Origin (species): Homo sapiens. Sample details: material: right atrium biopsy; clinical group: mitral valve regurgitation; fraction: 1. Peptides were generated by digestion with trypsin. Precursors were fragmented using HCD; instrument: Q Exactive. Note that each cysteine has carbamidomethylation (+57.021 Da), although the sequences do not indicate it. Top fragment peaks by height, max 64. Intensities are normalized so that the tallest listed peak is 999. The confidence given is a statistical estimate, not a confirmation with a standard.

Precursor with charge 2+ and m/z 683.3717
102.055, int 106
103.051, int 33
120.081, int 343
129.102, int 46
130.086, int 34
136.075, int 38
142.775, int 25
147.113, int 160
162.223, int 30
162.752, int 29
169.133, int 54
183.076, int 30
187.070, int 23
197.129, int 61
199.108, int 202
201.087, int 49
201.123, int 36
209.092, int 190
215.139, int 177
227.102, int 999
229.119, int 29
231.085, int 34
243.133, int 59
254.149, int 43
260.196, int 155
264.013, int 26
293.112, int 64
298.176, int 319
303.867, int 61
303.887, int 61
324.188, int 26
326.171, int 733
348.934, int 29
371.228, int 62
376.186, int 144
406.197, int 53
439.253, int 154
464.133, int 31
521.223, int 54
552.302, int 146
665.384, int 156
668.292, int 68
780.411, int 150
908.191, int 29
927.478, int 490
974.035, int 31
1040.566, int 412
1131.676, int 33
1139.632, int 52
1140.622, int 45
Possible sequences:
1. [+27.9949]-TPVLFDIYEIK, probability 85%
2. T[+27.9949]PVLFDIYEIK, probability 5%
The doubt is over which residue is modified.
Formula: C66H100N12O19
Monoisotopic mass: 1364.7228 Da
Intensity explained: 89%
Backbone bonds with an ion: 8 of 10
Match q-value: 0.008
From protein: Annexin A11 (ANXA11, P50995)
Protein positions: 272-282
Neutral mass: 1364.729 Da
Order not fixed by the main ion series: T1-P2, Y8-E9
Ion assignments (first sequence): 102.055 is a1 | 120.081 is immonium F | 129.102 is y1-H2O | 130.086 is y1-NH3 | 136.075 is immonium Y | 147.113 is y1 | 169.133 is int. PV-CO | 197.129 is int. PV | 199.108 is a2 | 201.123 is int. DI-CO | 209.092 is b2-H2O | 215.139 is int. EI-CO | 227.102 is b2 | 229.119 is int. DI | 243.133 is int. EI | 260.196 is y2 | 293.112 is int. YE | 298.176 is a3 | 324.188 is y5-H2O++ | 326.171 is b3 | 371.228 is y3-H2O | 376.186 is int. LFD | 406.197 is int. IYE | 439.253 is b4 | 521.223 is int. DIYE | 552.302 is y4 | 665.384 is y5 | 780.411 is y6 | 927.478 is y7 | 1040.566 is y8 | 1139.632 is y9